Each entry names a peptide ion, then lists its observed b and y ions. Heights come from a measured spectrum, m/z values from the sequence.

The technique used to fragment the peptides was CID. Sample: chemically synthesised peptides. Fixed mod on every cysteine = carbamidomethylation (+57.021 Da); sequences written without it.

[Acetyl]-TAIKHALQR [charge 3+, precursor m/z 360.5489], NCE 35
175.119/5 <y1>
208.634/1 <y3^2>
244.153/8 <y4^2>
297.174/15 <b5^2>
303.178/18 <y2>
312.682/100 <y5^2>
328.187/3 <b3>
332.692/7 <b6^2>
376.730/19 <y6^2>
389.235/3 <b7^2>
416.262/13 <y3>
433.272/31 <y7^2>
453.264/1 <b8^2>
456.282/1 <b4>
468.791/85 <y8^2>
487.299/14 <y4>
593.341/3 <b5>
624.358/9 <y5>
664.378/1 <b6>

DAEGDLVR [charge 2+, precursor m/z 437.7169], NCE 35
175.119/13 <y1>
187.071/44 <b2>
274.187/13 <y2>
316.114/31 <b3>
344.685/19 <y6^2>
373.135/6 <b4>
380.203/5 <y7^2>
387.271/12 <y3>
488.162/5 <b5>
502.298/11 <y4>
559.320/100 <y5>
601.246/5 <b6>
688.362/79 <y6>
700.315/11 <b7>

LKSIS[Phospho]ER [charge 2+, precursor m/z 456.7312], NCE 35
175.119/9 <y1>
242.186/79 <b2>
304.162/29 <y2>
305.154/3 <b5^2>
329.218/7 <b3>
400.189/17 <y6^2>
442.302/10 <b4>
471.160/16 <y3>
584.244/5 <y4>
609.301/2 <b5>
671.276/100 <y5>
738.343/3 <b6>
799.371/1 <y6>

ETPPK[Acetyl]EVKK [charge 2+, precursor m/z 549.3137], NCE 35
231.098/2 <b2>
374.276/1 <y3>
425.203/7 <b4>
434.269/100 <y7^2>
476.261/1 <b8^2>
484.792/10 <y8^2>
770.477/3 <y6>
867.530/11 <y7>
951.515/1 <b8>

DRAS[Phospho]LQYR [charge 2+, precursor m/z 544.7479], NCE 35
175.119/8 <y1>
255.589/3 <b4^2>
272.135/5 <b2>
312.131/1 <b5^2>
338.182/14 <y2>
343.172/5 <b3>
373.665/1 <y5^2>
376.160/3 <b6^2>
409.184/1 <y6^2>
457.692/2 <b7^2>
466.241/16 <y3>
487.234/100 <y7^2>
510.171/6 <b4>
579.325/21 <y4>
623.255/1 <b5>
746.323/4 <y5>
751.313/12 <b6>
817.360/4 <y6>
914.377/6 <b7>

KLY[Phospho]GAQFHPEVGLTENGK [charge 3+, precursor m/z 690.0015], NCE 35
204.134/2 <y2>
224.114/1 <y4^2>
242.186/5 <b2>
243.112/3 <b3^2>
271.622/2 <b4^2>
274.637/4 <y5^2>
318.177/12 <y3>
331.179/4 <y6^2>
359.690/2 <y7^2>
371.170/2 <b6^2>
409.224/4 <y8^2>
444.704/10 <b7^2>
447.220/9 <y4>
473.746/9 <y9^2>
485.216/6 <b3>
513.234/50 <b8^2>
522.272/37 <y10^2>
542.237/11 <b4>
548.267/20 <y5>
561.760/21 <b9^2>
590.801/20 <y11^2>
613.275/13 <b5>
626.282/35 <b10^2>
661.352/34 <y6>
664.336/34 <y12^2>
704.326/10 <b12^2>
718.373/28 <y7>
728.365/6 <y13^2>
741.333/18 <b6>
760.869/15 <b13^2>
763.884/6 <y14^2>
792.394/11 <y15^2>
811.392/7 <b14^2>
817.441/35 <y8>
875.914/20 <b15^2>
888.402/55 <b7>
913.909/39 <y16^2>
932.935/26 <b16^2>
946.484/13 <y9>
961.446/30 <b17^2>
970.451/57 <y17^2>
1025.460/61 <b8>
1043.537/100 <y10>
1122.513/2 <b9>
1180.596/4 <y11>
1251.556/4 <b10>
1327.664/2 <y12>

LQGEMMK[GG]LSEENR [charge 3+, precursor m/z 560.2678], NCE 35
242.150/13 <b2>
289.162/4 <y2>
299.171/1 <b3>
317.643/3 <y5^2>
374.185/4 <y6^2>
418.204/8 <y3>
428.214/4 <b4>
466.720/2 <b7^2>
495.254/8 <y7^2>
523.262/5 <b8^2>
547.247/14 <y4>
626.295/11 <y9^2>
631.299/2 <b10^2>
634.279/34 <y5>
690.295/10 <b6>
695.821/2 <b11^2>
719.327/100 <y11^2>
747.363/16 <y6>
752.842/1 <b12^2>
783.356/9 <y12^2>
932.433/2 <b7>
989.501/2 <y7>
1045.517/1 <b8>

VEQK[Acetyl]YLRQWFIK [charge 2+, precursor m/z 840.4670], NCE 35
260.197/11 <y2>
357.177/8 <b3>
407.265/17 <y3>
439.256/2 <y6^2>
480.269/2 <b7^2>
527.282/13 <b4>
544.298/14 <b8^2>
577.329/2 <y8^2>
593.345/22 <y4>
637.338/39 <b9^2>
662.382/14 <y9^2>
690.346/10 <b5>
710.872/53 <b10^2>
721.403/14 <y5>
726.411/100 <y10^2>
767.414/19 <b11^2>
790.933/14 <y11^2>
803.430/24 <b6>
877.504/31 <y6>
959.531/36 <b7>
990.588/19 <y7>
1087.589/48 <b8>
1153.652/40 <y8>
1273.669/66 <b9>
1323.757/11 <y9>
1420.737/97 <b10>
1451.816/2 <y10>
1533.821/70 <b11>

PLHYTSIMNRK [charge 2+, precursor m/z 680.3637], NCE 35
348.203/11 <b3>
417.257/4 <y3>
506.766/3 <y8^2>
511.266/21 <b4>
548.297/10 <y4>
575.295/100 <y9^2>
607.311/19 <b10^2>
612.314/6 <b5>
631.837/13 <y10^2>
661.381/6 <y5>
699.346/3 <b6>
748.413/17 <y6>
812.430/4 <b7>
849.461/40 <y7>
943.471/4 <b8>
1012.524/41 <y8>
1057.514/2 <b9>
1149.583/8 <y9>
1213.615/3 <b10>

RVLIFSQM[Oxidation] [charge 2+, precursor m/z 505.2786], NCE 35
166.053/22 <y1>
256.177/2 <b2>
294.112/15 <y2>
358.726/2 <b6^2>
369.261/24 <b3>
381.144/53 <y3>
422.756/3 <b7^2>
482.345/100 <b4>
528.212/64 <y4>
629.413/70 <b5>
641.296/18 <y5>
716.445/17 <b6>
754.380/3 <y6>
844.504/45 <b7>

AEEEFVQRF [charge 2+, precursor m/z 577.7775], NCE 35
166.086/1 <y1>
201.087/11 <b2>
322.187/27 <y2>
330.130/7 <b3>
348.695/1 <y5^2>
450.246/43 <y3>
459.172/16 <b4>
477.738/10 <y7^2>
495.238/100 <b8^2>
542.259/1 <y8^2>
549.314/30 <y4>
606.241/13 <b5>
696.383/26 <y5>
705.309/20 <b6>
825.425/15 <y6>
833.368/12 <b7>
954.468/18 <y7>
989.469/10 <b8>